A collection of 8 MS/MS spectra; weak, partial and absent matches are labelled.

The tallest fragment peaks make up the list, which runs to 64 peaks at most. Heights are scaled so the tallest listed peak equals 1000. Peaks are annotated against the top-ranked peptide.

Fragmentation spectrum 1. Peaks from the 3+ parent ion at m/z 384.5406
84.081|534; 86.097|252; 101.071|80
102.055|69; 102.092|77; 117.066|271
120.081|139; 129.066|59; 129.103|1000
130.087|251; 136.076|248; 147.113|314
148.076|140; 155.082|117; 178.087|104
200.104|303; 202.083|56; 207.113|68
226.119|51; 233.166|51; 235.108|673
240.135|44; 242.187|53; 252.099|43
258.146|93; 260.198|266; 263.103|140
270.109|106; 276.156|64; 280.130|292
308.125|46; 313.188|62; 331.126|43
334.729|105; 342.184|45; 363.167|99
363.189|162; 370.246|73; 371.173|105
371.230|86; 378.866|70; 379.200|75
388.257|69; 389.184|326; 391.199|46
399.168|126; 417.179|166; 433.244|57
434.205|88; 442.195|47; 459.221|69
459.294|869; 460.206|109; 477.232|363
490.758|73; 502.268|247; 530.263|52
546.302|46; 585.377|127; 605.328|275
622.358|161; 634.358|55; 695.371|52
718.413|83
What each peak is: none made
Call: not identified
Neutral mass: 1150.600 Da

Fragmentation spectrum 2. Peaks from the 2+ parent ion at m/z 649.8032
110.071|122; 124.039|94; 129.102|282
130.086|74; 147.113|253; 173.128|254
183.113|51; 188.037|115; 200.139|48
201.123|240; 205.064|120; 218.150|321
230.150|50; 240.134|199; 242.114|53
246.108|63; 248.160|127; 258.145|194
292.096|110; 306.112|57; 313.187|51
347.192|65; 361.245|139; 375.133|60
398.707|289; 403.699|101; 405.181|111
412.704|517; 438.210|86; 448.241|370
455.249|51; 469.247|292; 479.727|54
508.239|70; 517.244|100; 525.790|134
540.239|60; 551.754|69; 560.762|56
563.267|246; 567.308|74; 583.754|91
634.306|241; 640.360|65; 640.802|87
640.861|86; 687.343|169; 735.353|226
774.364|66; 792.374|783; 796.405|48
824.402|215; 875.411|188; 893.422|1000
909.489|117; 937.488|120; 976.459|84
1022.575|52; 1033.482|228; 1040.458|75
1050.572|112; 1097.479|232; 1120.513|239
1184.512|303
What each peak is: 129.102 [y1-H2O], 130.086 [y1-NH3], 147.113 [y1], 173.128 [a2], 183.113 [b2-H2O], 200.139 [y2-H2O], 201.123 [b2], 205.064 [internal GM[Oxidation]], 218.150 [y2], 230.150 [a3], 240.134 [b3-H2O], 258.145 [b3], 292.096 [internal SGM[Oxidation]], 306.112 [internal GM[Oxidation]T], 347.192 [y3], 405.181 [b4], 438.210 [y9-H2O^2+], 448.241 [y4], 540.239 [y11-H2O^2+], 583.754 [y12-H2O^2+], 634.306 [y6], 774.364 [y8-H2O], 792.374 [y8], 875.411 [y9-H2O], 893.422 [y9], 976.459 [y10-CH4SO], 1033.482 [y11-CH4SO], 1040.458 [y10], 1097.479 [y11], 1120.513 [y12-CH4SO], 1184.512 [y12]
Call: ISGM[Oxidation]TGTADTEAK via the M+1 peak
Assignment confidence: 99%
Other possibilities: none found
Elemental formula: C51H88N14O23S; Bond coverage: 10 of 12; Neutral mass: 1297.592 Da (M+1 peak)

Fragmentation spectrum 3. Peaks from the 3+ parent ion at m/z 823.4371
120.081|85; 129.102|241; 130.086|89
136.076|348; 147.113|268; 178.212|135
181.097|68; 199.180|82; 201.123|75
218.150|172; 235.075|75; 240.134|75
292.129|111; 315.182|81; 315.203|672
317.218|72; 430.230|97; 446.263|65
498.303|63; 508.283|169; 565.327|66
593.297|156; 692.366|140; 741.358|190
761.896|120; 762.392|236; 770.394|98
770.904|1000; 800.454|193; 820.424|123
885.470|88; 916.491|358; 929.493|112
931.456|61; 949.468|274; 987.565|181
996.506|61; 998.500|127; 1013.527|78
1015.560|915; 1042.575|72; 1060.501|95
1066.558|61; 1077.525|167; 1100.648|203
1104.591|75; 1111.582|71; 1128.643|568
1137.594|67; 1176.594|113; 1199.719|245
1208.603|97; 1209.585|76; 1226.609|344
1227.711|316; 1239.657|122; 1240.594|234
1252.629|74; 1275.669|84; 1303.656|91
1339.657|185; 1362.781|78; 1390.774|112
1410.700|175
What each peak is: 129.102 [y1-H2O], 130.086 [y1-NH3], 136.076 [Y immonium], 147.113 [y1], 201.123 [a2], 218.150 [y2], 292.129 [internal YQ], 317.218 [y3], 446.263 [y4], 498.303 [b4], 508.283 [b9^2+], 593.297 [y5], 692.366 [y6], 820.424 [y7], 885.470 [y8-CH4SO], 916.491 [b8], 929.493 [b16-NH3^2+], 931.456 [y8-H2O], 949.468 [y8], 987.565 [a9], 1013.527 [y9-CH4SO], 1015.560 [b9], 1060.501 [y9-NH3], 1077.525 [y9], 1100.648 [a10], 1128.643 [b10], 1176.594 [y10-CH4SO], 1199.719 [a11], 1227.711 [b11], 1240.594 [y10], 1275.669 [y11-CH4SO], 1339.657 [y11], 1362.781 [a12], 1390.774 [b12]
Call: EVLRPTYGVIVYQEQVM[Oxidation]EVAK via the M+1 peak
Assignment confidence: 99%
Other possibilities: none found
Elemental formula: C111H179N27O34S; Bond coverage: 14 of 20; Neutral mass: 2467.289 Da (M+1 peak)

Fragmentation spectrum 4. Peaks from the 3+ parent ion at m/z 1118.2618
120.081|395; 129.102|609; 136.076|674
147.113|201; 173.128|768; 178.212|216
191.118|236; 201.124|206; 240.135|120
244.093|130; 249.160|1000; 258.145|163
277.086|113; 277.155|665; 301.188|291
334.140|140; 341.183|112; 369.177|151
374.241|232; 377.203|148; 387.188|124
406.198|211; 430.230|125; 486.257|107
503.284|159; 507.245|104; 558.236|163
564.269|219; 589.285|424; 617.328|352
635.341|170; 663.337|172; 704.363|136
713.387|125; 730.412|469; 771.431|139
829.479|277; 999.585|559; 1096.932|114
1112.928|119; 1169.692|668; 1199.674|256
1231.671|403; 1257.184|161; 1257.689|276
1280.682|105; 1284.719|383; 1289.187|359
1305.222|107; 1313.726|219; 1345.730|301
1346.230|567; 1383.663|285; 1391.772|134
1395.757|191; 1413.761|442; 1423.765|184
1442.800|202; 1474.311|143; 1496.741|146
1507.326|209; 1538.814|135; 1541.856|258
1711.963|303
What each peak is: 120.081 [F immonium], 129.102 [y1-H2O], 136.076 [Y immonium], 147.113 [y1], 240.135 [internal KE-H2O], 244.093 [internal NE], 249.160 [a2], 258.145 [internal KE], 277.155 [b2], 374.241 [y3], 387.188 [internal ETGV], 406.198 [b3], 486.257 [y4-NH3], 503.284 [y4], 507.245 [b4], 564.269 [b5], 617.328 [y5], 635.341 [a6], 663.337 [b6], 713.387 [y6-NH3], 730.412 [y6], 771.431 [y14^2+], 829.479 [y7], 999.585 [y9], 1096.932 [prec-CH4SO^3+], 1169.692 [y11], 1199.674 [y23-CH4SO^2+], 1231.671 [y23^2+], 1257.184 [y24-CH4SO^2+], 1257.689 [y24-CH4SO^2+ M+1], 1280.682 [y24-NH3^2+], 1284.719 [y12], 1289.187 [y24^2+], 1313.726 [y25-CH4SO^2+], 1345.730 [y25^2+], 1346.230 [y25^2+ M+1], 1391.772 [y27-CH4SO^2+], 1395.757 [y13-H2O], 1413.761 [y13], 1423.765 [y27^2+], 1474.311 [y28^2+], 1538.814 [y29^2+], 1541.856 [y14], 1711.963 [y16]
Call: YLETGVLDGGKTM[Oxidation]FLGLKEDGLGLVLNENLK
Assignment confidence: 99%
Other possibilities: none found
Elemental formula: C150H246N36O48S; Bond coverage: 19 of 30; Neutral mass: 3351.764 Da

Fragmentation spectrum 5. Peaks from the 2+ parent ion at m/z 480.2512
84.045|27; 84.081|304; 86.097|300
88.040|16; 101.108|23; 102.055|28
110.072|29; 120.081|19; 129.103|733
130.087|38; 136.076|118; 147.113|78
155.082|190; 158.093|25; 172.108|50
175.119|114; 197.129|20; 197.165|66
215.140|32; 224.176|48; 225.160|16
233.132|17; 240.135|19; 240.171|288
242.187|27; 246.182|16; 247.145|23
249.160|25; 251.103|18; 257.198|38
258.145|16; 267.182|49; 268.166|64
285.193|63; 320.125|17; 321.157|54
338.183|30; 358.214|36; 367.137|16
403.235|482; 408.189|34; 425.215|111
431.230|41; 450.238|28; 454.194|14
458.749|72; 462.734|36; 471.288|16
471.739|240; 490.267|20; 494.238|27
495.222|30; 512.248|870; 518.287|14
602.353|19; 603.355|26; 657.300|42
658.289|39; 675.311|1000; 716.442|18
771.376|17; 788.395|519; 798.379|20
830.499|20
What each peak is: none made
Call: none found
Neutral mass: 958.488 Da

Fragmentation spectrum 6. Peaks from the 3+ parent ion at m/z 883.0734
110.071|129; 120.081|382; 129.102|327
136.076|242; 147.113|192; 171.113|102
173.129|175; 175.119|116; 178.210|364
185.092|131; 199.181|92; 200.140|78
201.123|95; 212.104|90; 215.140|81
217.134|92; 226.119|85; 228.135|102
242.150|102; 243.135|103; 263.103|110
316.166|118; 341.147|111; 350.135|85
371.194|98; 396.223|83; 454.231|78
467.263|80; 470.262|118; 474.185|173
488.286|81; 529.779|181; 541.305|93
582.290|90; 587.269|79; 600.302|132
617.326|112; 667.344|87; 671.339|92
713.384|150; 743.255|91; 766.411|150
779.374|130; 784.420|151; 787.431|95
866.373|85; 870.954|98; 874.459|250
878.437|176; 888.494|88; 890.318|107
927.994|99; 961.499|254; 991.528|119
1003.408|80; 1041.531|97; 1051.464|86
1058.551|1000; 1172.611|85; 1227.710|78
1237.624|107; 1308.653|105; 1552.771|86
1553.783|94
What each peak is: none made
Call: unassigned
Neutral mass: 2646.198 Da

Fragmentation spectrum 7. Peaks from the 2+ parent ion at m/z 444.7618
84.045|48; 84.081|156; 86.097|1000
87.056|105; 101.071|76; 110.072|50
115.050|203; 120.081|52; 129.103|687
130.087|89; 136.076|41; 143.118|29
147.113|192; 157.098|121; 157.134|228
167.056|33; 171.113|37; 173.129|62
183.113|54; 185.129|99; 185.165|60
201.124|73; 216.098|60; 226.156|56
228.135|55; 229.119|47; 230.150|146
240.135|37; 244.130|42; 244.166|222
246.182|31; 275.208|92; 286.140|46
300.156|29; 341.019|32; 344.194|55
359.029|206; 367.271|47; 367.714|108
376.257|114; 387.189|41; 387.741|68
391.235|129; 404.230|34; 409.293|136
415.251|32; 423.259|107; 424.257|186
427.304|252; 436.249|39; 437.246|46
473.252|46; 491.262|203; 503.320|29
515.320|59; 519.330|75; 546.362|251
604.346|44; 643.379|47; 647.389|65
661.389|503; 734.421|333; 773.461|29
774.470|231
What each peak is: 84.081 [K-NH3 immonium], 86.097 [L/I immonium], 129.103 [y1-H2O], 130.087 [y1-NH3], 147.113 [y1], 275.208 [y2], 286.140 [internal LDG], 376.257 [y3], 387.189 [internal DGIT], 387.741 [y7^2+], 546.362 [y5], 643.379 [y6-H2O], 661.389 [y6], 774.470 [y7]
Call: [Acetyl]-ALDGITKK via the M+1 peak
Assignment confidence: 90%
Other possibilities: none found
Elemental formula: C39H70N10O13; Bond coverage: 6 of 7; Neutral mass: 887.509 Da (M+1 peak)

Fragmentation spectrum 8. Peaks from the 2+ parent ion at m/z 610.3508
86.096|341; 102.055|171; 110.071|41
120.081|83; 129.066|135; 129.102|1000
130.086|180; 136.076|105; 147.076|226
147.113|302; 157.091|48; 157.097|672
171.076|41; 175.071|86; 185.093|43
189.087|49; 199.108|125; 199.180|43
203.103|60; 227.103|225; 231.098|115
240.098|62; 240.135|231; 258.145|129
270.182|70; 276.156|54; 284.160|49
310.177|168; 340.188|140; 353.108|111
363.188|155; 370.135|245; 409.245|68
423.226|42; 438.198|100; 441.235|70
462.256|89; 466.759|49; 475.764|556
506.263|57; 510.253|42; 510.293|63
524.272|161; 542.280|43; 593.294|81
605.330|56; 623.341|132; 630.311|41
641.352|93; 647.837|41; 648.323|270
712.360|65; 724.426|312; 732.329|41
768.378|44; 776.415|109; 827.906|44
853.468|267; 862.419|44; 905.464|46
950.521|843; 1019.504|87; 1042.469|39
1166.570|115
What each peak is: 86.096 [L/I immonium], 102.055 [E immonium], 129.102 [y1-H2O], 130.086 [y1-NH3], 136.076 [Y immonium], 147.113 [y1], 310.177 [y2], 340.188 [internal LPE], 409.245 [y3], 441.235 [internal PELT], 466.759 [y8-H2O^2+], 475.764 [y8^2+], 510.293 [y4], 542.280 [internal PELTT], 641.352 [internal PELTTV], 724.426 [y6], 853.468 [y7], 950.521 [y8]
Call: [Acetyl]-LLPELTTVYK via the M+1 peak
Assignment confidence: 99%
Other possibilities: none found
Elemental formula: C58H95N11O17; Bond coverage: 7 of 9; Neutral mass: 1218.687 Da (M+1 peak)

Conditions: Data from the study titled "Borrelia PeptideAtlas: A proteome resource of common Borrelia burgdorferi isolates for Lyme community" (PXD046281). The sample material stems from Borreliella burgdorferi. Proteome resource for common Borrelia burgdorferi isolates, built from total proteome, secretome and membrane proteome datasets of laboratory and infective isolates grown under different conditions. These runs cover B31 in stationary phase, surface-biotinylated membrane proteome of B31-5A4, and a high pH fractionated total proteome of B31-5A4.